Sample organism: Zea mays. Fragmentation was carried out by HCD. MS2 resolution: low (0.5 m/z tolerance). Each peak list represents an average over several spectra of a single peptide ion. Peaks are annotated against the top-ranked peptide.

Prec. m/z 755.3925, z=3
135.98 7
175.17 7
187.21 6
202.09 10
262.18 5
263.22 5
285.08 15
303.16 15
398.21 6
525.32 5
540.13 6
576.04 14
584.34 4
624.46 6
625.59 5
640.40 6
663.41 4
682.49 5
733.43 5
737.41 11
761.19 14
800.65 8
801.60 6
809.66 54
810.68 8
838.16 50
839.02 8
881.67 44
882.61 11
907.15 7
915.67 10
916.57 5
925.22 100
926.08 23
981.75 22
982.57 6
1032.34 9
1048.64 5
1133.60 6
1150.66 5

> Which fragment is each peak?
- 175.17: y1
- 202.09: b2
- 263.22: y4²⁺
- 285.08: b3-H2O
- 303.16: b3
- 398.21: b4-H2O
- 525.32: y4
- 540.13: y15³⁺
- 576.04: y10²⁺
- 624.46: y5
- 761.19: y14²⁺
- 800.65: y15-H2O²⁺
- 809.66: y15²⁺
- 838.16: y16²⁺
- 881.67: y17²⁺
- 925.22: y18²⁺
- 981.75: y19²⁺
- 1032.34: y20²⁺
- 1133.60: y10-NH3
- 1150.66: y10

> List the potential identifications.
SNTLSSGPPSSVPQATEVPPRR (0.99)

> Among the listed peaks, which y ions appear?
y1, y4, y5, y10, y14, y15, y16, y17, y18, y19 and y20.

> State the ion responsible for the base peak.
You are looking at y18²⁺ at m/z 925.22, which corresponds to the last 18 residues (SSGPPSSVPQATEVPPRR), charge 2+.